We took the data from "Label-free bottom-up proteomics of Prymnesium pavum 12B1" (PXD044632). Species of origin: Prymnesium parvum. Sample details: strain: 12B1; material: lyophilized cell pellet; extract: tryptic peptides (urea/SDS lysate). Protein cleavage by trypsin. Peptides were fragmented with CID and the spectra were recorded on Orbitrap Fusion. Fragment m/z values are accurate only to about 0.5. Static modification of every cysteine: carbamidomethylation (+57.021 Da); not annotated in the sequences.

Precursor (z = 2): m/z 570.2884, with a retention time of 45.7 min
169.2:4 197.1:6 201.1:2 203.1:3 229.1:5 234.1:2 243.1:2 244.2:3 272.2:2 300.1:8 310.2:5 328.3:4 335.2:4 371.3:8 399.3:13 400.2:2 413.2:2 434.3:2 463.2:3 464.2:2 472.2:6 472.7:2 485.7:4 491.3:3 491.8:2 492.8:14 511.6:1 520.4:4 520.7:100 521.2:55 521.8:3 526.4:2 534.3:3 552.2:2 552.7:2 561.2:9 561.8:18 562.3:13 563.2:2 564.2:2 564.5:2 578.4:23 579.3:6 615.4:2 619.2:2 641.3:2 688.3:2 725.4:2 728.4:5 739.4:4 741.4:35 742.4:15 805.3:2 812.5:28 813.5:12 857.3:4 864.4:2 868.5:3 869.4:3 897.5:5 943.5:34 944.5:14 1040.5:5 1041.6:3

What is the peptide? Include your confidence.
  VPMAYGSVTSK (high, 99%)

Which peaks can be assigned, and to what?
335.2 is y_3; 434.3 is y_4; 521.2 is y_5; 578.4 is y_6; 741.4 is y_7; 812.5 is y_8; 943.5 is y_9; 1040.5 is y_10; 520.7 is y_10^2+; 197.1 is b_2; 328.3 is b_3; 399.3 is b_4; 562.3 is b_5; 310.2 is b_3-H2O; 169.2 is a_2; 300.1 is a_3; 534.3 is a_5; 561.2 is prec-H2O^2+; 400.2 is b_4 13C; 563.2 is b_5 13C; 579.3 is y_6 13C; 742.4 is y_7 13C; 813.5 is y_8 13C; 944.5 is y_9 13C; 1041.6 is y_10 13C